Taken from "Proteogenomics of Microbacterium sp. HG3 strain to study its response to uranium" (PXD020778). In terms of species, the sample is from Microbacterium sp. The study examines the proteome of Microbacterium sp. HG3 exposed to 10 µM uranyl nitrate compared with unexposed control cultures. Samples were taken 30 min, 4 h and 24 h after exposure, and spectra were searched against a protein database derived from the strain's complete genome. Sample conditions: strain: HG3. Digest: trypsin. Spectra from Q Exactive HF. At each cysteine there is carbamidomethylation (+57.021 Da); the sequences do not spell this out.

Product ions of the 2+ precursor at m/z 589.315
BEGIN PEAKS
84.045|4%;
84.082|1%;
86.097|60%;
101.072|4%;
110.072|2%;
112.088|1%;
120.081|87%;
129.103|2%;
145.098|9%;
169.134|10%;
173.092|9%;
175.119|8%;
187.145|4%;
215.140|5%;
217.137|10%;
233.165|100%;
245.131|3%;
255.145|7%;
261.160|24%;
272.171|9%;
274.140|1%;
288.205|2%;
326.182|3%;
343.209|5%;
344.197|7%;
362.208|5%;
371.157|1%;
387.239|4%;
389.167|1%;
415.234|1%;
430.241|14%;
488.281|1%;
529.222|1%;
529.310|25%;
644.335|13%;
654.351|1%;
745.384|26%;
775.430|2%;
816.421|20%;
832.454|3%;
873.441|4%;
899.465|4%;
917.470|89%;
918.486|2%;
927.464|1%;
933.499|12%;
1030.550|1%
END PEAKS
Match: FITATDVSAPR
Confidence: 0.99
Also possible: none found
Modifications: none; Molecular formula: C52H84N14O17; Intensity explained: 89%; Bonds covered: 10 of 10; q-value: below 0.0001; Observed mass: 1176.615 Da
Fragment matches:
ion	m/z
imm(L/I)	86.097
imm(R-NH3)	112.088
imm(F)	120.081
int(TA-CO)	145.098
int(TA)	173.092
y1	175.119
int(IT-CO)	187.145
int(IT)	215.140
a2	233.165
y2-NH3	255.145
b2	261.160
y2	272.171
int(TAT)	274.140
y3-NH3	326.182
y3	343.209
b3-H2O	344.197
b3	362.208
int(TATD)	389.167
b4-H2O	415.234
y4	430.241
y5	529.310
y6	644.335
y7	745.384
y8	816.421
y9-H2O	899.465
y9	917.470
y10	1030.550
Another precursor seems to contribute: IMTGSTVAELR (2+), giving b2 245.131, y2 288.205, y4 488.281, y7 775.430, y8 832.454, y9 933.499